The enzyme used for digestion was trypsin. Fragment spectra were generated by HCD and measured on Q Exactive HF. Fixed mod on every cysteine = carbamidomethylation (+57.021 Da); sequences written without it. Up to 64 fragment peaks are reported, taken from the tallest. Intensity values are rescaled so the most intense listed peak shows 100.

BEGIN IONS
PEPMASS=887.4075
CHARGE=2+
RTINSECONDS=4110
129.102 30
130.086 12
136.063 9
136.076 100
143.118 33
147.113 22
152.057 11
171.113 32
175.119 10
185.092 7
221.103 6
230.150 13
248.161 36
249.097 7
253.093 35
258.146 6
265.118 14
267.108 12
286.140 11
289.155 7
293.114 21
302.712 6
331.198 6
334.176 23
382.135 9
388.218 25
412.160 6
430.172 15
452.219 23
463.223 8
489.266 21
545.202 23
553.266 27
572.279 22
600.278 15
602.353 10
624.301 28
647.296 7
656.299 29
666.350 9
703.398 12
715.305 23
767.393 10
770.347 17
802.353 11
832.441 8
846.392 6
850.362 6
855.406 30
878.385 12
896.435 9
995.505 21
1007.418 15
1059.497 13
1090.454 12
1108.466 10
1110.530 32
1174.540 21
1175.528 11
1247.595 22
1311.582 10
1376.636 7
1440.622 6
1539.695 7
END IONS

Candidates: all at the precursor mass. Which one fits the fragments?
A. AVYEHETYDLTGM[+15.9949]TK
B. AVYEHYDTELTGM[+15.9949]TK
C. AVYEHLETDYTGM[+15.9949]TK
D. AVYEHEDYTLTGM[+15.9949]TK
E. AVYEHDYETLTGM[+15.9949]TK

Option E.

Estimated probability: 99%
Peaks accounted for: 129.102 y_1-H2O; 130.086 y_1-NH3; 136.076 Y immonium; 143.118 a_2; 147.113 y_1; 171.113 b_2; 230.150 y_2-H2O; 248.161 y_2; 249.097 EH-H2O internal; 253.093 HD internal; 265.118 YE-CO internal; 267.108 EH internal; 293.114 YE internal; 331.198 y_3-CH4SO; 334.176 b_3; 382.135 EHD internal; 388.218 y_4-CH4SO; 412.160 YEH-H2O internal; 430.172 YEH internal; 452.219 y_4; 463.223 b_4; 489.266 y_5-CH4SO; 545.202 YEHD internal; 553.266 y_5; 572.279 a_5; 600.278 b_5; 602.353 y_6-CH4SO; 624.301 y_11-CH4SO²⁺; 647.296 y_11-H2O²⁺; 656.299 y_11²⁺; 666.350 y_6; 703.398 y_7-CH4SO; 715.305 b_6; 767.393 y_7; 802.353 y_13²⁺; 832.441 y_8-CH4SO; 855.406 precursor-CH4SO²⁺; 878.385 b_7; 896.435 y_8; 995.505 y_9-CH4SO; 1007.418 b_8; 1059.497 y_9; 1090.454 b_9-H2O; 1108.466 b_9; 1110.530 y_10-CH4SO; 1174.540 y_10; 1247.595 y_11-CH4SO; 1311.582 y_11; 1376.636 y_12-CH4SO; 1440.622 y_12; 1539.695 y_13-CH4SO